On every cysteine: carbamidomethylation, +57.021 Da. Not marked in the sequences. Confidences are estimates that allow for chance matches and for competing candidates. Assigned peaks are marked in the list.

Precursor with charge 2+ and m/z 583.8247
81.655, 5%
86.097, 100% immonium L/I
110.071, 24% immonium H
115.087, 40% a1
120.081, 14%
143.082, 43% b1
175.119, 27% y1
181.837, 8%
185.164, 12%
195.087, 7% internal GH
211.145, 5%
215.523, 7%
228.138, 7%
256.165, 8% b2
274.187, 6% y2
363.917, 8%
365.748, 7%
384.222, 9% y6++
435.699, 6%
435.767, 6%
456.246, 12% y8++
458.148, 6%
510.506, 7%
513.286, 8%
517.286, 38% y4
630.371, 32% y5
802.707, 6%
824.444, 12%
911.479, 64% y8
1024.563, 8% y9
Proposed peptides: {"(+43.01)-VISGHLGWVR": "very high"}
Precursor mass error: -0.7 ppm; Intensity explained: 77%; Cleavages seen: 7 of 9; Source protein: Pleiotropic regulator 1 (PLRG1, O43660); Position in protein: 199-208; Taxon: Homo sapiens

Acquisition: The sample was taken from Homo sapiens. Sample details: material: cultured cells; fraction: HILIC fraction 8. The digest was prepared with trypsin. Ions fragmented via HCD.